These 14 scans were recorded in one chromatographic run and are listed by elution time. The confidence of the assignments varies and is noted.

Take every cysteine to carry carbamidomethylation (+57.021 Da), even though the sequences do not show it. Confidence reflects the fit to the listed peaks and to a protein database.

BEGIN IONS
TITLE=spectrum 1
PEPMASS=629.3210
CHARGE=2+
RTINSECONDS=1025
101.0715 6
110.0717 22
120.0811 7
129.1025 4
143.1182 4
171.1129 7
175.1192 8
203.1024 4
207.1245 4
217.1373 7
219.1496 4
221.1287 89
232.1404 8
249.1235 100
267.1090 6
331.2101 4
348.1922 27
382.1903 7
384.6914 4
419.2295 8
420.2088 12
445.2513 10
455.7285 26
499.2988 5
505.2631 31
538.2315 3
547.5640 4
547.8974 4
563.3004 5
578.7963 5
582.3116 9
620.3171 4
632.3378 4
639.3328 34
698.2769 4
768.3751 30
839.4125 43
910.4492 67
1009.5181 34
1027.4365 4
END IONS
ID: TFVAAEGHNVGR (99%)
Elemental formula: C54H84N18O17 | Source protein: Phosphoglycerate kinase (pgk, Q7N7Z5) | Peptide ends: one end was not made by the enzyme
Peak annotations: H immonium 110.0717, F immonium 120.0811, internal VA-CO 143.1182, internal VA 171.1129, y1 175.1192, a2 221.1287, y2 232.1404, b2 249.1235, y3 331.2101, b3 348.1922, y7²⁺ 384.6914, b4 419.2295, y8²⁺ 420.2088, y4 445.2513, y9²⁺ 455.7285, y10²⁺ 505.2631, y11²⁺ 578.7963, y5 582.3116, prec-H2O²⁺ 620.3171, y6 639.3328, y7 768.3751, y8 839.4125, y9 910.4492, y10 1009.5181

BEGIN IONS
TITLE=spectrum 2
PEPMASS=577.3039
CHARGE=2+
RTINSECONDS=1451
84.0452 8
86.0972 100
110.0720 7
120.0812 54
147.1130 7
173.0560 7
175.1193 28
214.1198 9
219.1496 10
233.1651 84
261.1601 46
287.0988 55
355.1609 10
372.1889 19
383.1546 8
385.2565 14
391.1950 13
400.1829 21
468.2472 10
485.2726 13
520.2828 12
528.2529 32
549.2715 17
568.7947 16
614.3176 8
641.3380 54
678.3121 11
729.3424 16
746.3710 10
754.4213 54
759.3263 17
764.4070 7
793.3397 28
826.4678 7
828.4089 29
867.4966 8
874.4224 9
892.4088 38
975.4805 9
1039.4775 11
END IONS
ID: N[+0.9840]GNIILHTDR (80%) or NGN[+0.9840]IILHTDR (15%)
Positional isomers that this scan does not fully resolve.
Source protein: Thioredoxin reductase (trxB, A0A6L9JKW9)
Peak annotations (top candidate): L/I immonium 86.0972, H immonium 110.0720, b2 173.0560, y1 175.1193, b3 287.0988, a4 372.1889, b4-NH3 383.1546, y3 391.1950, b4 400.1829, y4 528.2529, prec-NH3²⁺ 568.7947, y5 641.3380, y6 754.4213

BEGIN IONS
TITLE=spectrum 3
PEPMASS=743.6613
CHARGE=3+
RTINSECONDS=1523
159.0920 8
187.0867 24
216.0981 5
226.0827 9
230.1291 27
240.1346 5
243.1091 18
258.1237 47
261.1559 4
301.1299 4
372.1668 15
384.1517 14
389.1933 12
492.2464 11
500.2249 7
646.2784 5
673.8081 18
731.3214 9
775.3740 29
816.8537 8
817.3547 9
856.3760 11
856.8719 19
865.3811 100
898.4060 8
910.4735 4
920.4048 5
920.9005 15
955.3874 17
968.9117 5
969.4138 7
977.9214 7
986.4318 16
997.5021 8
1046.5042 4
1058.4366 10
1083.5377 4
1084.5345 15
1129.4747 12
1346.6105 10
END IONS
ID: AWNQPGNN[+0.9840]GQDRDPWGSSNK (40%) or none of these (60%)
Peak annotations: W immonium 159.0920, a2 230.1291, internal NQ 243.1091, b2 258.1237, y2 261.1559, internal WN 301.1299, b3 372.1668, internal PGNN[+0.9840] 384.1517, y5 492.2464, b4 500.2249, y12²⁺ 673.8081, y13²⁺ 731.3214, y7 775.3740, y15²⁺ 816.8537, y15²⁺+i 817.3547, y16-H2O²⁺ 856.3760, y16-NH3²⁺ 856.8719, y16²⁺ 865.3811, y17-H2O²⁺ 920.4048, y17-NH3²⁺ 920.9005, y18-NH3²⁺ 977.9214, y18²⁺ 986.4318, y9 1046.5042, y12 1346.6105

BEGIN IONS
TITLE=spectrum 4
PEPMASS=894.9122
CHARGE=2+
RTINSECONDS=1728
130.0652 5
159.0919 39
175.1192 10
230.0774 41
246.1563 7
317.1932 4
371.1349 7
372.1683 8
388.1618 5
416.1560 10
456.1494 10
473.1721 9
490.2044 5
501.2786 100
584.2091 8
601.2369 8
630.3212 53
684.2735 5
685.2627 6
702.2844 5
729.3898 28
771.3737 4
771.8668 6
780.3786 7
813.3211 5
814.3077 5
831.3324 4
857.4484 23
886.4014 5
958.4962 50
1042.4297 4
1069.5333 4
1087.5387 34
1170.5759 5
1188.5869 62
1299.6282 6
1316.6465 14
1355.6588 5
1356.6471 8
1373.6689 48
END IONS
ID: NN[+0.9840]WGQTETQVEPSAAR (55%) or N[+0.9840]NWGQTETQVEPSAAR (45%)
Positional isomers that this scan does not fully resolve.
Source protein: ATP-dependent protease ATPase subunit HslU (hslU, Q7MYC1)
Peak annotations (top candidate): W immonium 159.0919, y1 175.1192, b2 230.0774, y2 246.1563, y3 317.1932, internal WGQ 372.1683, a3 388.1618, b3 416.1560, b4-NH3 456.1494, y5 501.2786, b5-NH3 584.2091, b5 601.2369, y6 630.3212, b6-H2O 684.2735, b6-NH3 685.2627, b6 702.2844, y7 729.3898, y14-H2O²⁺ 771.3737, y14-NH3²⁺ 771.8668, y14²⁺ 780.3786, b7-H2O 813.3211, b7-NH3 814.3077, b7 831.3324, y8 857.4484, prec-NH3²⁺ 886.4014, y9 958.4962, b9-H2O 1042.4297, y10-H2O 1069.5333, y10 1087.5387, y11-H2O 1170.5759, y11 1188.5869, y12-NH3 1299.6282, y12 1316.6465, y13-H2O 1355.6588, y13-NH3 1356.6471, y13 1373.6689

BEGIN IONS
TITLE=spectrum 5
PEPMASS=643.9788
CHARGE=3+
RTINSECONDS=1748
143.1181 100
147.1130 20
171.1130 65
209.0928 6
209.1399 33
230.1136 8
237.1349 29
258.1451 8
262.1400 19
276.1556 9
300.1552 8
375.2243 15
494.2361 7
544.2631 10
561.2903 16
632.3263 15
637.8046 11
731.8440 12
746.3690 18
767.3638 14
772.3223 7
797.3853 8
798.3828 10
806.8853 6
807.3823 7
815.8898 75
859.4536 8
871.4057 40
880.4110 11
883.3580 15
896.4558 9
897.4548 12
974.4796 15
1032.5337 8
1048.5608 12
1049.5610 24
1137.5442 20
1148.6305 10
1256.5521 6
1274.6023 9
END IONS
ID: AVEPASTHYDINAGELDK (99%)
Elemental formula: C83H128N22O31 | Source protein: TonB-dependent siderophore receptor (GPY51_10465, A0A6L9JKD7) | Peptide ends: one end was not made by the enzyme
Peak annotations: a2 143.1181, y1 147.1130, b2 171.1130, y2 262.1400, b3 300.1552, y3 375.2243, internal PASTH 494.2361, y5-NH3 544.2631, y5 561.2903, y6 632.3263, y11²⁺ 637.8046, y13²⁺ 731.8440, y7 746.3690, y14²⁺ 767.3638, y15-H2O²⁺ 806.8853, y15-NH3²⁺ 807.3823, y15²⁺ 815.8898, y8 859.4536, y16-H2O²⁺ 871.4057, y16²⁺ 880.4110, y9 974.4796, y10 1137.5442, y11 1274.6023

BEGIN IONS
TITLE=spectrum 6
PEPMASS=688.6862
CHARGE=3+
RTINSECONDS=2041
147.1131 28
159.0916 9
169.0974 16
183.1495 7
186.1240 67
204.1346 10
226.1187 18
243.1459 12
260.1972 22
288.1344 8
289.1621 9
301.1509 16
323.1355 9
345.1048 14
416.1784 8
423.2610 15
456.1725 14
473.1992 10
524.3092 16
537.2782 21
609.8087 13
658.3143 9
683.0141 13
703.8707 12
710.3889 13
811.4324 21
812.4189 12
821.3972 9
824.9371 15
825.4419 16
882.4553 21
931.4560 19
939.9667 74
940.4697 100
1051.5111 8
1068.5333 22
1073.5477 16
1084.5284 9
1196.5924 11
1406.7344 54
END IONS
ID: GKN[+0.9840]DNKPLQQETWTYLK (99%)
Elemental formula: C92H142N24O30 | Source protein: Phosphoenolpyruvate carboxykinase (ATP) (pckA, Q7NA45)
Peak annotations: y1 147.1131, W immonium 159.0916, b2-NH3 169.0974, b2 186.1240, internal NK 243.1459, y2 260.1972, internal TW 288.1344, b3 301.1509, internal N[+0.9840]DN 345.1048, b4 416.1784, y3 423.2610, internal KN[+0.9840]DN 473.1992, y4 524.3092, b6 658.3143, prec-NH3³⁺ 683.0141, y11²⁺ 703.8707, y5 710.3889, y6 811.4324, b14²⁺ 821.3972, y13²⁺ 824.9371, y13²⁺+i 825.4419, y14²⁺ 882.4553, y15-NH3²⁺ 931.4560, y15²⁺ 939.9667, y15²⁺+i 940.4697, y8-NH3 1051.5111, y8 1068.5333, y9 1196.5924, y11 1406.7344

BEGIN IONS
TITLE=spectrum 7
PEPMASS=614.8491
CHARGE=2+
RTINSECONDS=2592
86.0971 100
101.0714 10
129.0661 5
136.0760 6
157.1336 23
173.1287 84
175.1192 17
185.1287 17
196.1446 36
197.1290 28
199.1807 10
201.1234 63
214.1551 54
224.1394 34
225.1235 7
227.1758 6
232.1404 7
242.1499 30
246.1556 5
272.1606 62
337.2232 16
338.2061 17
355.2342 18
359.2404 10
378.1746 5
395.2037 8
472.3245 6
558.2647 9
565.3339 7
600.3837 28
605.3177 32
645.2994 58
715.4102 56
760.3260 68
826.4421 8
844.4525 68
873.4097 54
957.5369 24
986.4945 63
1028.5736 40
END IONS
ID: SIALEN[+0.9840]GAILAR (40%) or none of these (60%)
Peak annotations: L/I immonium 86.0971, internal GA-CO 101.0714, internal GA 129.0661, internal IA-CO 157.1336, a2 173.1287, y1 175.1192, internal IA 185.1287, internal IL-CO 199.1807, b2 201.1234, internal IL 227.1758, internal GAI 242.1499, y2 246.1556, b3 272.1606, internal GAIL 355.2342, y3 359.2404, y4 472.3245, y6 600.3837, y7 715.4102, y8-H2O 826.4421, y8 844.4525, y9 957.5369, y10 1028.5736

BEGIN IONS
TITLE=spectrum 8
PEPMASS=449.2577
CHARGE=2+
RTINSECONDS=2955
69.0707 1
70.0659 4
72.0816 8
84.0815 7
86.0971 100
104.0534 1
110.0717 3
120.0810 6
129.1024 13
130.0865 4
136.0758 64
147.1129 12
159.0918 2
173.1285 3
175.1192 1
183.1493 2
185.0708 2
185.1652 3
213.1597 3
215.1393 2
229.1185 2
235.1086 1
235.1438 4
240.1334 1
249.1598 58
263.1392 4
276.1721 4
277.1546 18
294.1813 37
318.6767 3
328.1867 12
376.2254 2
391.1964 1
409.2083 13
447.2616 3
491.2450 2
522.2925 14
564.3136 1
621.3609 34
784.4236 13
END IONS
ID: LYVLDFK (99%)
Elemental formula: C45H68N8O11 | Source protein: Protease SohB (sohB, A0A6L9JRQ3) | Peptide ends: one end was not made by the enzyme
Peak annotations: V immonium 72.0816, K-NH3 immonium 84.0815, L/I immonium 86.0971, F immonium 120.0810, y1-H2O 129.1024, y1-NH3 130.0865, Y immonium 136.0758, y1 147.1129, internal VL-CO 185.1652, internal VL 213.1597, internal LD 229.1185, internal YV-CO 235.1438, a2 249.1598, internal YV 263.1392, y2-H2O 276.1721, b2 277.1546, y2 294.1813, internal VLD 328.1867, b3 376.2254, y3-H2O 391.1964, y3 409.2083, internal YVLD 491.2450, y4 522.2925, y5 621.3609, y6 784.4236

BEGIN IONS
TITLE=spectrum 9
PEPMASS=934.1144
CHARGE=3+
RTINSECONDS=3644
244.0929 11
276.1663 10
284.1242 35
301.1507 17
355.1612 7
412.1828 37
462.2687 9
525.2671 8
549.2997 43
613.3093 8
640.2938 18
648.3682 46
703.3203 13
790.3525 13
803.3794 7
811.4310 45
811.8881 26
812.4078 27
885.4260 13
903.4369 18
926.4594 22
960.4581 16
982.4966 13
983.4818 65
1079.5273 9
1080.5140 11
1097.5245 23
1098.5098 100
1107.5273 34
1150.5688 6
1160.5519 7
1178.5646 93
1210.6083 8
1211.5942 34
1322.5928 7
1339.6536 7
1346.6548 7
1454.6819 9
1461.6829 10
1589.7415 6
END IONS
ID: FDGFVHSIGFAPADQLDGN[+0.9840]YVSSVTR (98%)
Elemental formula: C126H182N32O41 | Source protein: Enoyl-[acyl-carrier-protein] reductase [NADH] (fabI, A0A6L9JFZ7)
Peak annotations: internal DQ 244.0929, y2 276.1663, internal PAD 284.1242, internal APAD 355.1612, internal PADQ 412.1828, y4 462.2687, internal PADQL 525.2671, y5 549.2997, internal PADQLD 640.2938, y6 648.3682, b6 703.3203, b7 790.3525, y15-NH3²⁺ 803.3794, y7 811.4310, y15²⁺ 811.8881, b8-H2O 885.4260, b8 903.4369, y8 926.4594, b9 960.4581, y9 983.4818, a10 1079.5273, a10+i 1080.5140, y10 1098.5098, b10 1107.5273, a11 1150.5688, b11-H2O 1160.5519, b11 1178.5646, y11 1211.5942, y12 1339.6536, b13 1346.6548, y13 1454.6819, b14 1461.6829, b15 1589.7415

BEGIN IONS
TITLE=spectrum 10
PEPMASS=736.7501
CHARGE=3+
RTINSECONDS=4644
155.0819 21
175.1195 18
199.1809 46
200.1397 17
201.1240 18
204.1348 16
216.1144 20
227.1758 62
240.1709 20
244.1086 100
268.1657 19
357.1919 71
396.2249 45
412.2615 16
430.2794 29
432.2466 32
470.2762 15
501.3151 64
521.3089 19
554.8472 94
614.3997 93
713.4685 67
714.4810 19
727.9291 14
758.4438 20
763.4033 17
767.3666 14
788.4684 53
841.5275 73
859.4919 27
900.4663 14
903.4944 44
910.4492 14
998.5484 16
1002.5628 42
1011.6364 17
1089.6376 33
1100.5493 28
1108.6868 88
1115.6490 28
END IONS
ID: ILLSN[+0.9840]DDGVTAPGIQVLAAALR (60%) or ILLSNDDGVTAPGIQVLAAALR via the M+1 peak (20%) or none of these (20%)
The extra dalton could be deamidation or an isotope peak.
Peak annotations (top candidate): internal PG 155.0819, y1 175.1195, a2 199.1809, internal LS 201.1240, b2 227.1758, internal PGI 268.1657, internal PGIQ 396.2249, y4-H2O 412.2615, y4 430.2794, y5 501.3151, y11²⁺ 554.8472, y6 614.3997, y7 713.4685, y7+i 714.4810, y8 841.5275, b9-H2O 910.4492, y10 1011.6364, b11 1100.5493, y11 1108.6868

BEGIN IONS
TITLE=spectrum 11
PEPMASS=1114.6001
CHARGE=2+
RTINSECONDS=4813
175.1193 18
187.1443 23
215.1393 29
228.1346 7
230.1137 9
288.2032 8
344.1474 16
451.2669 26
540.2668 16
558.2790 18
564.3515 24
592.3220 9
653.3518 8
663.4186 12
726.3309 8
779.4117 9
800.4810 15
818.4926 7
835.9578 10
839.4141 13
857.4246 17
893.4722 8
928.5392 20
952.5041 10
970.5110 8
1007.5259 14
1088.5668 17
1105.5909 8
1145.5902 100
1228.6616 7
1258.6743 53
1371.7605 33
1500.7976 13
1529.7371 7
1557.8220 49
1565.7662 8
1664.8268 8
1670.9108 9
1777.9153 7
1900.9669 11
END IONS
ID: TIIDDLGELLGCGAHVIYLR (90%)
Elemental formula: C99H162N26O30S | Source protein: tRNA pseudouridine synthase B (truB, Q7MAY1)
Peak annotations: y1 175.1193, a2 187.1443, b2 215.1393, y2 288.2032, internal IDD 344.1474, y3 451.2669, b5-H2O 540.2668, b5 558.2790, y4 564.3515, b6-H2O 653.3518, y5 663.4186, y14²⁺ 779.4117, y6 800.4810, y15²⁺ 835.9578, b8-H2O 839.4141, b8 857.4246, y16²⁺ 893.4722, y8 928.5392, b9-H2O 952.5041, b9 970.5110, y18²⁺ 1007.5259, y9 1088.5668, prec-H2O²⁺ 1105.5909, y10 1145.5902, y11 1258.6743, y12 1371.7605, y13 1500.7976, y14 1557.8220, b15 1565.7662, b16 1664.8268, y15 1670.9108, b17 1777.9153, y17 1900.9669

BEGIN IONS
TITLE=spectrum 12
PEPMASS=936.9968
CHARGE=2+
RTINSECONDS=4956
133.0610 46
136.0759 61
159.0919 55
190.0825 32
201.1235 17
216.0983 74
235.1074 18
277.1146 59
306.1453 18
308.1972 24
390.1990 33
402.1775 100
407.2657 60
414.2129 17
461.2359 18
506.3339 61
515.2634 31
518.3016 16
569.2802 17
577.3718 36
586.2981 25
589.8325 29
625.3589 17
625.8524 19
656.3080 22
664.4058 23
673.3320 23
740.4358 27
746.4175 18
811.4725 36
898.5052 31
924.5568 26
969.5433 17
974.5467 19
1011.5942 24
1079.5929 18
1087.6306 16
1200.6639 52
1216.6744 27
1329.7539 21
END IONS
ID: TNWLASPPLVVAYALSGN (99%)
Elemental formula: C87H133N21O25 | Source protein: Aconitate hydratase (acnA, A0A6L9JSY9) | Peptide ends: one end was not made by the enzyme
Peak annotations: y1 133.0610, Y immonium 136.0759, W immonium 159.0919, y2 190.0825, internal LS 201.1235, b2 216.0983, internal AY 235.1074, y3 277.1146, internal AYA 306.1453, internal PPL 308.1972, y4 390.1990, b3 402.1775, internal PPLV 407.2657, internal NWL 414.2129, y5 461.2359, internal PPLVV 506.3339, b4 515.2634, internal PPLVVA 577.3718, b5 586.2981, b6-NH3 656.3080, b6 673.3320, b10 1079.5929, y12 1200.6639

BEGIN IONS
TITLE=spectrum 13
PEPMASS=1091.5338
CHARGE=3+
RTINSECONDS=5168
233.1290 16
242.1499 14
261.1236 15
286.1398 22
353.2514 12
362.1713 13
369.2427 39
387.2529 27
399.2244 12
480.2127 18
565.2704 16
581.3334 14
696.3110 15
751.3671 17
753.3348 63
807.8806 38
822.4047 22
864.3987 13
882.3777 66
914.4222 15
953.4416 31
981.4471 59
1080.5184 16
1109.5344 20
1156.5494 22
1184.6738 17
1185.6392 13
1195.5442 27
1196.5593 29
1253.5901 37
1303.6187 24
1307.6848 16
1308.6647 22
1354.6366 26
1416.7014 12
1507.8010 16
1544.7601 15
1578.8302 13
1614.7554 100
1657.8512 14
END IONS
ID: GGEDGTLQGVLEFLQLPYTGSGVMASALSMDK via the M+1 peak (90%)
Elemental formula: C142H227N35O49S2 | Source protein: D-alanine--D-alanine ligase (ddl, Q7N149)
Peak annotations: internal PY-CO 233.1290, internal LQ 242.1499, internal PY 261.1236, internal PYT 362.1713, internal GVLE 399.2244, y4 480.2127, y7 751.3671, y16²⁺ 807.8806, y8 822.4047, b10 914.4222, y9 953.4416, y11 1109.5344, b12 1156.5494, y12 1196.5593, y13 1253.5901, b13 1303.6187, y14 1354.6366, b14 1416.7014, b15 1544.7601, y16 1614.7554, b16 1657.8512

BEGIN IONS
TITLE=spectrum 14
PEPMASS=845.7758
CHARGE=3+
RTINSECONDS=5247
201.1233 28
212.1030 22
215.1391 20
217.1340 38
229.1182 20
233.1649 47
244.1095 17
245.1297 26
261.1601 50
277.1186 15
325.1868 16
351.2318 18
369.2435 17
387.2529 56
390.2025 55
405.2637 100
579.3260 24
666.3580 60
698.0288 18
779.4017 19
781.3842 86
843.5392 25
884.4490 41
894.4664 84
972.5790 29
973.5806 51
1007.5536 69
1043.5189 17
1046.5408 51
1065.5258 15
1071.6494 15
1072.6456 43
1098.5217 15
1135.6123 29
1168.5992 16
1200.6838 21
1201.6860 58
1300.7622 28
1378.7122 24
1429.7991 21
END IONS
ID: GTLCQALAEVLGWQLLDSGAIYR via the M+1 peak (90%)
Elemental formula: C113H180N30O34S | Source protein: Cytidylate kinase (cmk, Q7N6D4)
Peak annotations: y5 579.3260, y6 666.3580, y7 781.3842, y8 894.4664, y9 1007.5536, b10 1043.5189, y10 1135.6123, y12 1378.7122

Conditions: The sample material stems from Photorhabdus laumondii. The protein sample was treated with trypsin for digestion. Instrument used: Q Exactive.